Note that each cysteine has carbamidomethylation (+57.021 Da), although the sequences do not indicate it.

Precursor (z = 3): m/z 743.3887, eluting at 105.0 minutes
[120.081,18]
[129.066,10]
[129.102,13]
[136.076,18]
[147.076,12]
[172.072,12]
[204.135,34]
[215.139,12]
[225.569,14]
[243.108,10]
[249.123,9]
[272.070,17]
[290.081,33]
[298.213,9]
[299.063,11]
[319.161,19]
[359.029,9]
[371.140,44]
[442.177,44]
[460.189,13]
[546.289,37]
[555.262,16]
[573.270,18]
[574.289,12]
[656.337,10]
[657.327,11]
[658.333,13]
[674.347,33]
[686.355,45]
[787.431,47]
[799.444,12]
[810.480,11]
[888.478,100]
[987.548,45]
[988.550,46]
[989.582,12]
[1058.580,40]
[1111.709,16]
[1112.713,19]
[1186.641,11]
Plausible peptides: {"ECVALLLENGAAVTLQNLDGK": 0.99}
Explained intensity: 81%
From protein: STI1/HOP DP domain-containing protein (LOC101255143, A0A3Q7EQ90)
Organism: Solanum lycopersicum
Observed mass: 2227.144 Da
Peaks accounted for: 888.478 y8; 787.431 y7; 988.550 y9 iso1; 987.548 y9; 686.355 b6; 371.140 b3-H2O; 442.177 b4-H2O; 1058.580 y10; 546.289 y5; 204.135 y2; 674.347 y6; 290.081 b2; 319.161 y3; 573.270 b5; 272.070 b2-H2O; 555.262 b5-H2O; 460.189 b4; 129.102 y1-H2O; 799.444 b7; 172.072 int NG; 215.139 int TL; 657.327 y6-NH3; 1186.641 y12; 656.337 y6-H2O; 243.108 int QN; 129.066 int GA; 298.213 int ALL

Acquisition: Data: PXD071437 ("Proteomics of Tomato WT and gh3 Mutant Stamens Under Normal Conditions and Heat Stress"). Source organism: Solanum lycopersicum. Recorded for this sample: strain: Micro-Tom; material: stamens from 10 mm floral buds. Enzyme: trypsin. Data were collected on Q Exactive.